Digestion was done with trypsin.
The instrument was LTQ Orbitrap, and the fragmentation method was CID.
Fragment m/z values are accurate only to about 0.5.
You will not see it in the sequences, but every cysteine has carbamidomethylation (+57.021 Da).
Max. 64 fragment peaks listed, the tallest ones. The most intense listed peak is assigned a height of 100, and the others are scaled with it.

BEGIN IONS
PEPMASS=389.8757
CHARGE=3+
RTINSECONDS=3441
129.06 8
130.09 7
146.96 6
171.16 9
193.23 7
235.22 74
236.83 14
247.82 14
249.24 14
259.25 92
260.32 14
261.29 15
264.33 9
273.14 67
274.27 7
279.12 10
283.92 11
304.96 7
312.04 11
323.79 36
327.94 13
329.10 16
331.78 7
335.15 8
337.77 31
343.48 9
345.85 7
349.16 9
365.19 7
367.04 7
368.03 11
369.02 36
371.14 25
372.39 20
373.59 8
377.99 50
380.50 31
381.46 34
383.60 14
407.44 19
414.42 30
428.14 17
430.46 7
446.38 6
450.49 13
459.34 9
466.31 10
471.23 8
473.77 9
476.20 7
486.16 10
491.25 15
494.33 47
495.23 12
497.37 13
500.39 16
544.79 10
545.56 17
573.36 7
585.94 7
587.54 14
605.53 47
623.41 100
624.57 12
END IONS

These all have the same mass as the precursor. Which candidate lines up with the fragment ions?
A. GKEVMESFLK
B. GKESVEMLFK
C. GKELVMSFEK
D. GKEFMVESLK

A, namely GKEVMESFLK.

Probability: 99%
Annotated peaks:
| m/z | ion |
|---|---|
| 273.14 | b5^2 |
| 337.77 | b6^2 |
| 377.99 | y6^2 |
| 381.46 | b7^2 |
| 407.44 | y3 |
| 414.42 | b4 |
| 494.33 | y4 |
| 495.23 | y4 iso1 |
| 545.56 | b5 |
| 623.41 | y5 |
| 624.57 | y5 iso1 |